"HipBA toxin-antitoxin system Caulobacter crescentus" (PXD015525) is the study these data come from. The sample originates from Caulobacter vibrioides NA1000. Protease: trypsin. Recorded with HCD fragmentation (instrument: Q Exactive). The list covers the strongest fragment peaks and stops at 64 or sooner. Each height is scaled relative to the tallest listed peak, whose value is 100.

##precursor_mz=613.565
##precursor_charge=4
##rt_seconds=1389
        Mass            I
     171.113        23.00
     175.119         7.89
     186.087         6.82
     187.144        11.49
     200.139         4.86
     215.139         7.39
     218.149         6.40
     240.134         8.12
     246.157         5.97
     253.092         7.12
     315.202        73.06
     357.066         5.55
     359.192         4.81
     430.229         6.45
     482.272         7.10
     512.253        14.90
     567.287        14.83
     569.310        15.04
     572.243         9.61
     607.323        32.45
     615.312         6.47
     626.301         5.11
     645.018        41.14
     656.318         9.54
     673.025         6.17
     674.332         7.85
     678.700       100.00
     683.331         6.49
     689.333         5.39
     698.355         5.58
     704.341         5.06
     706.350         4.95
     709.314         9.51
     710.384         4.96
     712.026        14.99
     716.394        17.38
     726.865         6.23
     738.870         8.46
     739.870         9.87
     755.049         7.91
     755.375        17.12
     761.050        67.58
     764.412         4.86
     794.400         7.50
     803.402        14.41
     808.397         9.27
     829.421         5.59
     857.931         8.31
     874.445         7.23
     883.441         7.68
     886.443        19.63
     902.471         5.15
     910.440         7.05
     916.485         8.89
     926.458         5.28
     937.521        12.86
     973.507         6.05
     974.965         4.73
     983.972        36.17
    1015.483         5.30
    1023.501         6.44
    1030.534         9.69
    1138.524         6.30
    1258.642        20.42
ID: AVFLDRDGVLNIDHGYVHDPAK
Conf.: 99%
Lower-ranked matches: nothing close
Modified residues: none; Molecular formula: C110H167N31O33; Cleavages seen: 15 of 21; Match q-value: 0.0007
Identified fragments: b(2)+ 171.113 | y(2)-H2O+ 200.139 | y(2)+ 218.149 | y(3)+ 315.202 | y(4)+ 430.229 | y(9)++ 512.253 | y(5)+ 567.287 | y(11)++ 626.301 | y(18)+++ 674.332 | y(12)++ 683.331 | y(19)+++ 712.026 | y(13)++ 739.870 | y(20)+++ 761.050 | b(15)-NH3++ 803.402 | y(7)+ 829.421 | b(8)+ 874.445 | y(8)+ 886.443 | b(9)+ 973.507 | y(9)+ 1023.501 | y(10)+ 1138.524